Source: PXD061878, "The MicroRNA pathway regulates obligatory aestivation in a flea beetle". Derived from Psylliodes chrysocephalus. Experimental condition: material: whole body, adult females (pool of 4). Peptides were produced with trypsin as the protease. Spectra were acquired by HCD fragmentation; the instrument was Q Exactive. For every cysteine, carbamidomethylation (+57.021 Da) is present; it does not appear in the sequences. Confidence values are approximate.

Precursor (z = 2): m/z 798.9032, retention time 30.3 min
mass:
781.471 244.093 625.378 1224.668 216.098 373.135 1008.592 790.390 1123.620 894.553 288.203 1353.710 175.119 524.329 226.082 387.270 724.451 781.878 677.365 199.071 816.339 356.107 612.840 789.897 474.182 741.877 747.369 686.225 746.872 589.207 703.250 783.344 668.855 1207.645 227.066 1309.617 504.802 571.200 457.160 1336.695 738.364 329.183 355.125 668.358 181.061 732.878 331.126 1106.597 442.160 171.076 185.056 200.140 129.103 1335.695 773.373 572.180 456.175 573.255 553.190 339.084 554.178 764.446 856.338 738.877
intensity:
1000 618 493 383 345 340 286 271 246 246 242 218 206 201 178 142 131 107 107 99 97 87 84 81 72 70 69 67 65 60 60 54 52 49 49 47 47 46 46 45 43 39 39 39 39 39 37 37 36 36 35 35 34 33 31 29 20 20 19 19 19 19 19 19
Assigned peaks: 175.119 is y1 | 288.203 is y2 | 387.270 is y3 | 524.329 is y4 | 625.378 is y5 | 724.451 is y6 | 781.471 is y7 | 894.553 is y8 | 1008.592 is y9 | 504.802 is y9++ | 1123.620 is y10 | 1224.668 is y11 | 612.840 is y11++ | 1353.710 is y12 | 677.365 is y12++ | 741.877 is y13++ | 244.093 is b2 | 373.135 is b3 | 474.182 is b4 | 589.207 is b5 | 703.250 is b6 | 816.339 is b7 | 1309.617 is b12 | 764.446 is y7-NH3 | 1106.597 is y10-NH3 | 1207.645 is y11-NH3 | 1335.695 is y12-H2O | 1336.695 is y12-NH3 | 668.358 is y12-H2O++ | 668.855 is y12-NH3++ | 732.878 is y13-H2O++ | 226.082 is b2-H2O | 227.066 is b2-NH3 | 355.125 is b3-H2O | 356.107 is b3-NH3 | 456.175 is b4-H2O | 457.160 is b4-NH3 | 571.200 is b5-H2O | 572.180 is b5-NH3 | 686.225 is b6-NH3 | 856.338 is b8-NH3 | 216.098 is a2 | 789.897 is precursor-H2O++ | 790.390 is precursor-NH3++ | 331.126 is internal-TDN
Proposed sequence: NEETDNLGVTHVLR
Confidence in the match: confident, 99%
Alternatives: nothing close
Modifications: none; Theoretical neutral mass: 1595.7903 Da; Matched intensity: 90%; Cleavages seen: 13 of 13; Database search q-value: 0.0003; Taxon: Psylliodes chrysocephalus; Neutral mass: 1595.792 Da